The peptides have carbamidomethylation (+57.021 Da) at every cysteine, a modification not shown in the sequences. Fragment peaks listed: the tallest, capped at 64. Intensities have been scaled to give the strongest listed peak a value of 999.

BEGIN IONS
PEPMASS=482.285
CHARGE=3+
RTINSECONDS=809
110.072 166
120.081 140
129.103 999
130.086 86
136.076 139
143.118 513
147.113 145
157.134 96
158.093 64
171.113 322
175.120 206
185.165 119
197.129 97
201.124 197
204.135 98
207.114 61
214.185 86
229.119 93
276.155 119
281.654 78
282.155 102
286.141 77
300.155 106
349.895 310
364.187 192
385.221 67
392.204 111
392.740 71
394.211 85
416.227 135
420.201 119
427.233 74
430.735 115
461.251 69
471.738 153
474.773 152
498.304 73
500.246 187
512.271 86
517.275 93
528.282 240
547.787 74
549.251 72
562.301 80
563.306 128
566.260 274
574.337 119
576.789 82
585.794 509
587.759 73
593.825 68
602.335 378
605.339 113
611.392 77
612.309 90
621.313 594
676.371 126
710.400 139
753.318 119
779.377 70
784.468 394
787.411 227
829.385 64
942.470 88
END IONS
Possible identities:
1) KLPANHPLLTGQR [85%]
2) anything else [15%]
PTMs: none; Formula: C64H109N21O17; Monoisotopic mass: 1443.8310 Da; Share of listed intensity explained: 16%; Cleavages seen: 5 of 12; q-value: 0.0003; Peptide ends: one end was not made by the enzyme
Peak assignments: 784.468: y7 | 602.335: y11^2 | 175.120: y1 | 110.072: H immonium | 574.337: y5 | 197.129: b4-NH3^2 | 392.740: y7^2 | 461.251: y4 | 593.825: y11-NH3^2 | 158.093: y1-NH3

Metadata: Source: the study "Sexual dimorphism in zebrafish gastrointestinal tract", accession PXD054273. The sample was taken from Danio rerio. Experimental condition: material: gastrointestinal tract. The proteins had been digested by trypsin. MS instrument: Q Exactive HF | fragmentation: HCD.